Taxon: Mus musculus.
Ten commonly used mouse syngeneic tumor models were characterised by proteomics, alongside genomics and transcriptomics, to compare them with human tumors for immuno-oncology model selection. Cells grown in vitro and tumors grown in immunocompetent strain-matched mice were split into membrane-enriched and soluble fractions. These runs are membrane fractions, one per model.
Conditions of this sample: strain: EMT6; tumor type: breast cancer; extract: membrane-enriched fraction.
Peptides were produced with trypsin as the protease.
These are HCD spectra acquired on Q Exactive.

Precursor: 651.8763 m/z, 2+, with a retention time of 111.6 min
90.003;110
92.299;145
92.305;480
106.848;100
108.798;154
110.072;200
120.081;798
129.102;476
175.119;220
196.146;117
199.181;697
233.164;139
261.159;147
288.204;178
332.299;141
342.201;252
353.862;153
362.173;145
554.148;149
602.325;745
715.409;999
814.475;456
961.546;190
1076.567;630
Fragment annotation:
  120.08 imm(F)
  175.12 y1
  199.18 a2
  288.20 y2
  342.20 b3
  362.17 internal-DFV
  602.33 y5
  715.41 y6
  814.48 y7
  961.55 y8
  1076.57 y9
Best match: LLDFVLGQEIR - 0.99
Modified residues: none | Theoretical neutral mass: 1301.7343 Da | Share of listed intensity explained: 68% | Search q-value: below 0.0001 | Protein match: Metal transporter CNNM4 (Cnnm4, Q69ZF7) | Location: 320-330 | Protein's organism: Mus musculus | Measured neutral mass: 1301.738 Da